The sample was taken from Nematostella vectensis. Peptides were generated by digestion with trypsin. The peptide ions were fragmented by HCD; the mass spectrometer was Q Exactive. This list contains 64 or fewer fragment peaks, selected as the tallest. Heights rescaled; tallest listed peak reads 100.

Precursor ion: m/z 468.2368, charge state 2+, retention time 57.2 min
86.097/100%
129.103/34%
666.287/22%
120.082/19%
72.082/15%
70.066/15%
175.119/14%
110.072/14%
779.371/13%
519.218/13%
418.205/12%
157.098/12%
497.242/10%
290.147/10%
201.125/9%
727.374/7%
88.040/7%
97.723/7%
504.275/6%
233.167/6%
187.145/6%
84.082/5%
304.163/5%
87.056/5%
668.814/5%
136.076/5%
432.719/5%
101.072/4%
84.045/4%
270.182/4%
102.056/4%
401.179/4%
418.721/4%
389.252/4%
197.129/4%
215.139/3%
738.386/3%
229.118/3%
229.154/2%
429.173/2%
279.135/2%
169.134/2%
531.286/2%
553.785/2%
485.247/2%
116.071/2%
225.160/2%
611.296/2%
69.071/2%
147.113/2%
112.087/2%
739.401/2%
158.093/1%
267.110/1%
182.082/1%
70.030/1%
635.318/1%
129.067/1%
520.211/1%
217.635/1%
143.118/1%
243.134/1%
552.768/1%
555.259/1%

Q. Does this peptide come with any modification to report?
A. No modification to report.

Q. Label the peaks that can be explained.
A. 175.119 y1 +R, 290.147 y2 +D, 519.218 y4 +ND, 666.287 y5 +F, 779.371 y6 +L, 157.098 b2 +GV, 270.182 b3 +L, 158.093 y1-NH3, 129.103 a2, 72.082 Imm-V, 86.097 Imm-L/I, 87.056 Imm-N, 88.040 Imm-D, 112.087 Imm-R-NH3, 120.082 Imm-F

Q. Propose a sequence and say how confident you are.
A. GVLFNDDR
Conf.: confident, 99%
Other candidates: none

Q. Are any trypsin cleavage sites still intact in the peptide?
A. The peptide contains none.

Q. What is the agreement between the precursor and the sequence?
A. The deviation from the calculated m/z of 468.2327 is +8.8 ppm.